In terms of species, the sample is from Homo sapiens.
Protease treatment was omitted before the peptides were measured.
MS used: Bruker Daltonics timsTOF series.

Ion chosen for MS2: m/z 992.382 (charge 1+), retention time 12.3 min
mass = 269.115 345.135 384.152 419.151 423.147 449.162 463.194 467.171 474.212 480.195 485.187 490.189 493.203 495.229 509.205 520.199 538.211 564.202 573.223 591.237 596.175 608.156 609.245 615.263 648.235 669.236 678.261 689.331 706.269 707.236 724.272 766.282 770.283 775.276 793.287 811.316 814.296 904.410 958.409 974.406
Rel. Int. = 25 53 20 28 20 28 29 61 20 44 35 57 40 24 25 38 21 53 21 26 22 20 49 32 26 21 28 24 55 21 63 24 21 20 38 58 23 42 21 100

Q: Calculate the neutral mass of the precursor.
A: 991.375 Da, the result of (m/z minus 1.00728) times 1.

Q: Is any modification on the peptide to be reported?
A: No, none.

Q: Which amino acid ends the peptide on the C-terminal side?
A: Y = tyrosine.

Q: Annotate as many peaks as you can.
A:
  269.12 y2
  384.15 y3
  485.19 y4
  648.24 y5
  345.14 b4
  609.25 b6
  724.27 b7
  811.32 b8
  467.17 y4-H2O
  490.19 b5-H2O
  591.24 b6-H2O
  706.27 b7-H2O
  793.29 b8-H2O
  974.41 parent-H2O

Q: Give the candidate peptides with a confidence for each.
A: AADSYTDSY
ID confidence: 99%